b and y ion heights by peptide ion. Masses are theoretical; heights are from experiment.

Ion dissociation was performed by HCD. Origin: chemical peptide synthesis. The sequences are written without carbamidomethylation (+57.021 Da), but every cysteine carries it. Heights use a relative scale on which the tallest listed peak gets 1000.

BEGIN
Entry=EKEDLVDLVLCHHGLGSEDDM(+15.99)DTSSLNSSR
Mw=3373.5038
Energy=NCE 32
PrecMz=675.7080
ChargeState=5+
#MZ|I|label
175.119|91|y1
232.117|17|y4++
258.145|47|b2
262.151|65|y2
288.659|18|y5++
349.183|175|y3
375.691|31|y7++
387.187|45|b3
415.201|28|b7++
463.226|685|y4
502.214|53|b4
576.310|370|y5
615.298|125|b5
663.342|641|y6
714.367|128|b6
716.341|66|b19+++
750.374|1000|y7
754.683|133|b20+++
823.404|19|b14++
829.394|229|b7
842.037|40|b22+++
849.380|31|y23+++
851.422|186|y8
908.457|18|b16++
942.478|116|b8
966.449|141|y9
1041.546|54|b9
1074.007|20|b19++
1131.521|40|b20++
END

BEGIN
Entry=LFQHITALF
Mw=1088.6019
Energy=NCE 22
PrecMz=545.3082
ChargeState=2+
#MZ|I|label
166.086|1000|y1
261.160|45|b2
279.170|255|y2
350.207|33|y3
370.708|9|b6++
406.227|187|b7++
451.255|26|y4
462.769|276|b8++
488.766|8|y8++
526.277|34|b4
564.339|7|y5
639.361|104|b5
701.398|15|y6
740.409|111|b6
811.446|791|b7
829.457|69|y7
924.530|889|b8
976.525|21|y8
END

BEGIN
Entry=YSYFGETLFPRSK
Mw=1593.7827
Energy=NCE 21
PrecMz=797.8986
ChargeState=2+
#MZ|I|label
251.103|112|b2
414.166|168|b3
487.299|1000|y4
561.234|159|b4
591.319|273|y10++
634.367|538|y5
672.851|777|y11++
716.367|229|y12++
747.298|83|b6
747.451|255|y6
848.499|388|y7
961.430|141|b8
977.541|119|y8
1034.563|758|y9
1108.499|267|b9
1181.631|283|y10
END

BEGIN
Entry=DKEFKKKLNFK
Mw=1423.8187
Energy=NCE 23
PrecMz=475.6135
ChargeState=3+
#MZ|I|label
147.113|116|y1
244.129|128|b2
294.181|26|y2
324.671|21|b5++
325.205|52|y5++
373.172|104|b3
388.719|152|b6++
389.253|188|y6++
408.224|34|y3
452.766|157|b7++
509.308|39|b8++
520.240|57|b4
521.308|92|y4
526.834|267|y8++
566.330|55|b9++
591.356|1000|y9++
639.864|228|b10++
648.335|68|b5
777.498|33|y6
END

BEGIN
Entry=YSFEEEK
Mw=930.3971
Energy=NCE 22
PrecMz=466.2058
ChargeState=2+
#MZ|I|label
147.113|64|y1
251.103|827|b2
276.155|149|y2
341.158|103|y5++
384.674|21|y6++
398.171|11|b3
405.198|82|y3
527.214|23|b4
534.241|178|y4
656.256|18|b5
681.309|1000|y5
768.341|770|y6
785.299|9|b6
END

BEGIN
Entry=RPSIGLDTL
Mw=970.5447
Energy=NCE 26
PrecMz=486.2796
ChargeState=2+
#MZ|I|label
132.102|427|y1
233.150|365|y2
254.161|63|b2
370.208|165|b7++
420.732|448|b8++
454.277|226|b4
511.299|167|b5
624.383|410|b6
739.410|1000|b7
840.457|798|b8
END

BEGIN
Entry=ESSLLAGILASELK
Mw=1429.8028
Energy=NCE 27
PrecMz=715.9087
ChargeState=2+
#MZ|I|label
147.113|68|y1
217.082|55|b2
260.197|52|y2
304.114|114|b3
417.198|119|b4
476.271|94|y4
507.813|28|y10++
530.282|100|b5
547.309|153|y5
601.319|79|b6
658.341|40|b7
660.393|262|y6
771.425|38|b8
773.477|92|y7
830.498|802|y8
901.535|1000|y9
1014.619|427|y10
1127.703|71|y11
1214.735|70|y12
END

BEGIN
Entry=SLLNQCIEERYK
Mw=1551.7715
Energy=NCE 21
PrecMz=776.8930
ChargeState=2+
#MZ|I|label
201.123|135|b2
314.207|88|b3
466.277|147|y3
595.320|225|y4
620.293|381|y9++
676.835|1000|y10++
703.840|121|b11++
724.362|135|y5
837.446|93|y6
997.477|153|y7
1239.579|124|y9
END

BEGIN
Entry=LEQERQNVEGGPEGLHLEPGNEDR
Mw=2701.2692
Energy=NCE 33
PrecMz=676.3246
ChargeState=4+
#MZ|I|label
175.119|302|y1
243.134|495|b2
290.146|189|y2
344.156|89|y6++
371.193|62|b3
392.701|53|b6++
419.188|31|y3
449.723|259|b7++
488.236|66|y13+++
499.257|119|b8++
507.243|22|y14+++
526.250|11|y15+++
533.231|20|y4
533.749|312|y9++
563.778|22|b9++
590.253|68|y5
592.289|10|b10++
602.287|5|y17+++
618.802|166|y11++
640.301|31|y18+++
683.323|37|y12++
687.306|1000|y6
731.850|199|y13++
735.021|47|y20+++
760.360|149|y14++
778.035|99|y21+++
784.395|83|b6
788.871|564|y15++
816.348|367|y7
820.721|395|y22+++
853.392|328|y16++
863.736|162|y23+++
887.429|69|b16++
898.438|290|b7
902.927|35|y17++
929.432|338|y8
959.948|13|y18++
997.506|62|b8
1066.491|219|y9
1126.549|25|b9
1179.575|25|y10
1183.570|8|b10
1236.597|45|y11
1240.592|13|b11
1365.639|11|y12
1523.708|12|b14
END

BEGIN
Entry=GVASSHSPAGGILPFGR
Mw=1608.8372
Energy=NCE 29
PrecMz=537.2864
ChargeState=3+
#MZ|I|label
157.097|80|b2
175.119|58|y1
228.134|55|b3
232.140|17|y2
238.634|233|y4++
295.176|107|y5++
379.209|54|y3
454.715|63|b11++
476.262|1000|y4
492.785|23|y10++
511.257|71|b12++
539.257|32|b6
589.346|250|y5
626.289|69|b7
648.346|42|y13++
718.370|56|b16++
727.381|298|y15++
794.379|38|b9
816.473|57|y8
908.422|269|b11
984.562|59|y10
1021.506|229|b12
1134.590|37|b13
END

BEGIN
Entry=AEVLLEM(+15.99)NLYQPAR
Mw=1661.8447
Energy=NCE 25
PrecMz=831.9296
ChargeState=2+
#MZ|I|label
175.119|104|y1
201.087|196|b2
246.156|18|y2
300.155|416|b3
343.209|1000|y3
413.239|248|b4
471.267|322|y4
504.750|7|y8++
526.324|96|b5
569.271|17|y9++
625.814|42|y10++
634.331|271|y5
655.366|65|b6
682.356|86|y11++
731.890|39|y12++
747.415|71|y6
802.401|39|b7
861.458|136|y7
916.444|43|b8
1008.493|173|y8
1029.529|113|b9
1137.536|312|y9
1192.592|58|b10
1250.620|191|y10
1320.650|59|b11
1363.704|47|y11
END

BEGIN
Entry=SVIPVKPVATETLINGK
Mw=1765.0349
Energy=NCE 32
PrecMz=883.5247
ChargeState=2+
#MZ|I|label
147.113|202|y1
187.108|511|b2
204.134|220|y2
300.192|219|b3
318.177|325|y3
397.245|69|b4
431.261|165|y4
544.345|54|y5
571.824|82|y11++
635.872|310|y12++
645.393|90|y6
733.932|489|y14++
774.436|44|y7
790.475|122|y15++
875.483|84|y8
946.520|104|y9
1121.656|51|b11
1142.642|1000|y11
1222.704|43|b12
1270.737|119|y12
1335.788|60|b13
1448.872|51|b14
1466.858|318|y14
END

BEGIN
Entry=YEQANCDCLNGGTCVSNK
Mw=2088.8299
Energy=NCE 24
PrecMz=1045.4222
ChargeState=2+
#MZ|I|label
147.113|114|y1
261.156|244|y2
293.113|125|b2
348.188|932|y3
421.172|367|b3
447.256|222|y4
492.209|362|b4
606.252|271|b5
607.287|385|y5
708.334|157|y6
765.356|204|y7
766.282|142|b6
799.821|59|y14++
822.377|792|y8
835.340|87|y15++
881.309|253|b7
899.369|1000|y16++
936.420|629|y9
963.891|80|y17++
1041.340|125|b8
1049.504|225|y10
1154.424|234|b9
1209.535|261|y11
1268.467|278|b10
1324.562|272|y12
1382.510|29|b12
1483.558|81|b13
1484.593|271|y13
1598.636|231|y14
1669.673|98|y15
1742.657|88|b15
END

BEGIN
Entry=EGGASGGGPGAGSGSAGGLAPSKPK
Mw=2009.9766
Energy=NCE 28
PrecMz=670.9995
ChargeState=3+
#MZ|I|label
147.113|31|y1
187.071|98|b2
244.093|140|b3
244.166|159|y2
278.676|39|y5++
314.195|42|y6++
315.130|147|b4
399.248|41|y8++
402.162|42|b5
427.758|46|y9++
459.183|33|b6
463.277|39|y10++
516.205|32|b7
556.345|363|y5
607.330|135|y14++
627.382|205|y6
642.849|30|y15++
719.886|509|y17++
740.466|52|y7
748.397|299|y18++
776.908|416|y19++
797.488|50|y8
805.418|1000|y20++
848.934|834|y21++
854.509|170|y9
884.453|59|y22++
912.964|123|y23++
1213.654|71|y14
1271.525|35|b18
END